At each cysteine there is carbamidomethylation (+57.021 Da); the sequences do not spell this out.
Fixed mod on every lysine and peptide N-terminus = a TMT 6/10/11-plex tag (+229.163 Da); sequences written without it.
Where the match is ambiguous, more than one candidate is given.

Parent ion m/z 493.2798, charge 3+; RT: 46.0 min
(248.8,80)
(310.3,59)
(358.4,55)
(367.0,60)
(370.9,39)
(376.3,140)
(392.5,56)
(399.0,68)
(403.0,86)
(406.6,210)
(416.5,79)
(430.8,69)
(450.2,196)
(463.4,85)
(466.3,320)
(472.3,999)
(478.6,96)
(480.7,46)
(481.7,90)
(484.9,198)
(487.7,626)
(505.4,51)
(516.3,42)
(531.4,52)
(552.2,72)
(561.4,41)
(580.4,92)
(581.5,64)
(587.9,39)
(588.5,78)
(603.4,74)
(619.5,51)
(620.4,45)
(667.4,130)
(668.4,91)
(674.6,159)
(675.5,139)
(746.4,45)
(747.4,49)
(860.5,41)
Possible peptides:
#1 SPFLHSGM(ox)K (prob. 99%)
Modifications: oxidation on M8 | Monoisotopic mass: 1476.8165 Da | Backbone bonds with an ion: 6 of 8 | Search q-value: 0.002 | Protein's organism: Homo sapiens | Neutral mass: 1476.818 Da
Peaks accounted for: 487.7 (precursor-H2O(3+)) | 406.6 (b5(2+)) | 450.2 (b6(2+) or y6-H2O(2+)) | 674.6 (b4) | 376.3 (y1) | 667.4 (y4) | 478.6 (b7(2+)) | 580.4 (y3) | 403.0 (y5(2+)) | 505.4 (y2-H2O) | 561.4 (b3)

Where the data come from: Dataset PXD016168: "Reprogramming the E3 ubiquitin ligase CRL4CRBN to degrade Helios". Source species: Homo sapiens. Sample details: run type: fraction series; strain: Jurkat; material: cells; health: T-cell acute lymphoblastic leukemia cell line; time: 4 hours; tmt channels: vehicle (DMSO) x3, ALV1 1 µM, ALV2 1 µM; fraction: 19. Digestion of the proteins employed trypsin. MS/MS on Orbitrap Fusion Lumos, fragmentation by CID. Low-resolution MS/MS; allow 0.5 m/z on fragment masses.